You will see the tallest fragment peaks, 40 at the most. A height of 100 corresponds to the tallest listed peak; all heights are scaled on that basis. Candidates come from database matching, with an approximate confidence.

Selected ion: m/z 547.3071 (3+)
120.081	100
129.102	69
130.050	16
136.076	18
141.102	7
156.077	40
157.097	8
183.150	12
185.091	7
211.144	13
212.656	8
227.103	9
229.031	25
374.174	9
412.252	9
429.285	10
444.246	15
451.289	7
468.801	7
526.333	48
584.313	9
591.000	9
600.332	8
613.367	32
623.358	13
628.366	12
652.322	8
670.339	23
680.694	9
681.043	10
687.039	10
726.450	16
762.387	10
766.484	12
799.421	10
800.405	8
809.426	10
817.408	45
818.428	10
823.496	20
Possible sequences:
#1 KESVPEFPLSPPK[Carbamidomethyl]K: low, 45%
#2 KESVPEFPLSPPKK[Carbamidomethyl]: very low, 25%
Fragment matches, taking the likeliest candidate:
* 120.081 = F immonium
* 129.102 = y1-H2O
* 526.333 = y4
* 817.408 = b7
* 613.367 = y5
* 670.339 = b6
* 823.496 = y7
* 726.450 = y6
* 444.246 = b4
* 211.144 = internal PL
* 183.150 = internal PL-CO
* 429.285 = y3
* 412.252 = y7++
* 227.103 = internal PE
* 652.322 = b6-H2O
* 157.097 = internal SP-CO
* 185.091 = internal SP

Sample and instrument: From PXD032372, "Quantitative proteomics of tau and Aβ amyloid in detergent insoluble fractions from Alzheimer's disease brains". Sampled organism(s): Homo sapiens. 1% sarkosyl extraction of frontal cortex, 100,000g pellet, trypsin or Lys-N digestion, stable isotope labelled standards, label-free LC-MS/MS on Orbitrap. Sample details: material: frontal cortex; clinical group: Alzheimer's disease. Peptides were generated by digestion with Lys-N. Instrument: Orbitrap Eclipse; fragmentation: HCD.